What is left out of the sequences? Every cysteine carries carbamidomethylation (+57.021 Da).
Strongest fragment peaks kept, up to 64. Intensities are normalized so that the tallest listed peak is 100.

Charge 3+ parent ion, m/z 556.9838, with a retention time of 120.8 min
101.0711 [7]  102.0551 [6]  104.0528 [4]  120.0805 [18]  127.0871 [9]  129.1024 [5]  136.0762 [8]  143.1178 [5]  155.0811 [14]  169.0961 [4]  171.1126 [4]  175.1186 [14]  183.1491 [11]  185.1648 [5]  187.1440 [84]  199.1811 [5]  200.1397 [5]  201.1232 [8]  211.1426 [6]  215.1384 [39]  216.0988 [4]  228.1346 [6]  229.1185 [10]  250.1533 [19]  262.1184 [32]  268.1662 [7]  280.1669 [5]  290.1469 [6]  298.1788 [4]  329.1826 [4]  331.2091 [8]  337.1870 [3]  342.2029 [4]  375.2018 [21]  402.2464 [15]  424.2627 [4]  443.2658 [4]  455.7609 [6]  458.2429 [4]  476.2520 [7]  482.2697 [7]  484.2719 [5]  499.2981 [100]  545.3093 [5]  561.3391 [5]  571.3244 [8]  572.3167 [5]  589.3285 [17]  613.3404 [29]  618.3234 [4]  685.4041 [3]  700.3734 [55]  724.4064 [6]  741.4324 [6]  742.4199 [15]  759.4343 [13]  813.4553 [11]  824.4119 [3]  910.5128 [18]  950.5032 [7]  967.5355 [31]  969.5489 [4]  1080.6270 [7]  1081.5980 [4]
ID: TIFNLLGPLSNPAGVR
Confidence: 0.99
Could also be: nothing close
Formula: C76H125N21O21
Theoretical neutral mass: 1667.9359 Da
Explained intensity: 87%
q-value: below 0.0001
Neutral mass: 1667.930 Da
Residues whose order the peaks leave open: T1-I2, F3-N4, G14-V15
Assignments: 499.2981 y5, 187.1440 a2, 700.3734 y7, 215.1384 b2, 262.1184 internal-FN, 967.5355 y10, 613.3404 y6, 375.2018 internal-IFN, 250.1533 y5++, 120.0805 immonium F, 910.5128 y9, 589.3285 b5, 402.2464 y4, 742.4199 b7-NH3, 155.0811 internal-GP, 175.1186 y1, 759.4343 b7, 813.4553 y8, 183.1491 internal-PL-CO, 127.0871 internal-GP-CO, 201.1232 internal-LS, 331.2091 y3, 571.3244 b5-H2O, 268.1662 internal-LGP, 950.5032 y10-NH3, 1080.6270 y11, 476.2520 b4, 482.2697 y5-NH3, 741.4324 b7-H2O, 228.1346 internal-NL, 211.1426 internal-PL, 455.7609 y9++, 280.1669 internal-PLS-H2O, 143.1178 internal-LG-CO, 572.3167 b5-NH3, 561.3391 a5, 200.1397 internal-NL-CO, 484.2719 y10++, 169.0961 internal-PA, 298.1788 internal-PLS, 171.1126 internal-LG, 458.2429 b4-H2O, 685.4041 b6-NH3

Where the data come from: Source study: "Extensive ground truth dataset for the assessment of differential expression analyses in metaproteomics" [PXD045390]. Digestion enzyme: trypsin. The instrument in this experiment was Orbitrap Exploris 480; ions were fragmented by HCD.